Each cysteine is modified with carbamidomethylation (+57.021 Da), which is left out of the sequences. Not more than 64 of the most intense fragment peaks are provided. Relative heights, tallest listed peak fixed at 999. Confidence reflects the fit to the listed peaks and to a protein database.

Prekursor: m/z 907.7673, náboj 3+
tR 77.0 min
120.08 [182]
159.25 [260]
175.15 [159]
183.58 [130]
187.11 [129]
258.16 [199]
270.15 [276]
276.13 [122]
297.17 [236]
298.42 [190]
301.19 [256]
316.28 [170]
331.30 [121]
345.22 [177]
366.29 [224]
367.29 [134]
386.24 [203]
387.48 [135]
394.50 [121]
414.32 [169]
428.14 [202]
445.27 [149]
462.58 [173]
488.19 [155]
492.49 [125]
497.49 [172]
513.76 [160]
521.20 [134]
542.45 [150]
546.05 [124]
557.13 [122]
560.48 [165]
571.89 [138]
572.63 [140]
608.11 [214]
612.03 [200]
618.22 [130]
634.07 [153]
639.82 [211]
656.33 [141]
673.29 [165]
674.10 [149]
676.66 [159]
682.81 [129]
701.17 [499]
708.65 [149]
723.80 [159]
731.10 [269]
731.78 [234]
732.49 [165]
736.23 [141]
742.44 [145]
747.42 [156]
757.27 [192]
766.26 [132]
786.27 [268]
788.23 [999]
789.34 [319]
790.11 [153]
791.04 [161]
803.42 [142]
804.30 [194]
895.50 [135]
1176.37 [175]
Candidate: not identified

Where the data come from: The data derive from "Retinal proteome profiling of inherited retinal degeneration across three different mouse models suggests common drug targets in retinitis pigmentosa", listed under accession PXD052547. The sample was prepared from Mus musculus. Peptides were generated by digestion with trypsin. Acquisition details: instrument Orbitrap Fusion Lumos, fragmentation HCD. Fragment masses are of low resolution, good to about 0.5 m/z.